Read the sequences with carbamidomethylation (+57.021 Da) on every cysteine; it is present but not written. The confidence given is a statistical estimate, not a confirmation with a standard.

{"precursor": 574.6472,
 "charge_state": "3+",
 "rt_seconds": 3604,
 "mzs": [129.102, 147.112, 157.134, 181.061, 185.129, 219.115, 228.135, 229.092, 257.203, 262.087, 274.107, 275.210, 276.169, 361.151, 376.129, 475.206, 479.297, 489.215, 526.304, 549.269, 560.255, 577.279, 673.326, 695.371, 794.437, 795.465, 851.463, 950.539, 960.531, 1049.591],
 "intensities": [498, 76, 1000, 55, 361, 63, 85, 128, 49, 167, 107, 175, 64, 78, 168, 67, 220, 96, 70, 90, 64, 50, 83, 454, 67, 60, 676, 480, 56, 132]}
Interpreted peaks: 147.112 = y(1); 275.210 = y(2); 479.297 = y(4); 695.371 = y(6); 794.437 = y(7); 851.463 = y(8); 950.539 = y(9); 1049.591 = y(10); 185.129 = b(2); 526.304 = b(5); 673.326 = b(6); 129.102 = y(1)-H2O; 157.134 = a(2); 228.135 = int(LN); 229.092 = int(NN); 262.087 = int(NM(+15.99)); 276.169 = int(FK); 361.151 = int(NM(+15.99)V); 376.129 = int(NNM(+15.99)); 489.215 = int(LNNM(+15.99))
Proposed peptides:
- ALLNNM(+15.99)VVGVSEGFKK (prob. 99%)
Modifications: oxidation on M6
Elemental formula: C76H128N20O23S
Monoisotopic mass: 1720.9182 Da
Error: +0.9 ppm
Backbone bonds with an ion: 10 of 15
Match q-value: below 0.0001
Taxon: Streptococcus pneumoniae
Precursor neutral mass: 1720.920 Da

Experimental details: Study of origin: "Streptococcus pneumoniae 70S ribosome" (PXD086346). The sample was taken from Streptococcus pneumoniae TIGR4. Digestion: trypsin. The spectra were recorded on Q Exactive HF.